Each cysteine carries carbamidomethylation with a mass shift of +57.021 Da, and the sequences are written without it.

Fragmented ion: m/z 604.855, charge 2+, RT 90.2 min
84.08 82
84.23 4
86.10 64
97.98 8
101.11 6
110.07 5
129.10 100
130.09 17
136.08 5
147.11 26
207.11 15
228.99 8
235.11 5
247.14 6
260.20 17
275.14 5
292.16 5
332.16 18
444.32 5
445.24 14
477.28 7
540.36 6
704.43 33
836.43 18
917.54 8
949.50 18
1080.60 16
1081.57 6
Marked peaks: 147.11 [y1], 260.20 [y2], 444.32 [y4], 704.43 [y6], 917.54 [y8], 1080.60 [y9], 292.16 [b2], 836.43 [b7], 949.50 [b8], 129.10 [y1-H2O], 130.09 [y1-NH3], 275.14 [b2-NH3], 101.11 [a1], 207.11 [int(YA-CO)], 235.11 [int(YA)], 332.16 [int(PYA)], 445.24 [int(PYAI)], 84.08 [K-NH3 immonium], 86.10 [L/I immonium], 136.08 [Y immonium]
Plausible peptides:
#1 KYNVPYAIIK - 0.99
Modified residues: none; Calculated monoisotopic mass: 1207.6965 Da; Matched intensity: 90%; Cleavages seen: 7 of 9; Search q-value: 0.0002; Protein: Large ribosomal subunit protein eL8 (rpl-7A, Q966C6); Position in protein: 177-186; Organism: Caenorhabditis elegans; Measured neutral mass: 1207.695 Da

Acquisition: Organism(s): Caenorhabditis elegans. Experimental condition: material: whole animals, neuronal proteins labelled by TurboID; genotype: pkc-1(nj3) loss of function; pan-neuronal TurboID; time: young adult; extract: streptavidin-enriched proteins, total peptides. Protein cleavage by trypsin. Note that the data were acquired on Q Exactive HF with HCD fragmentation.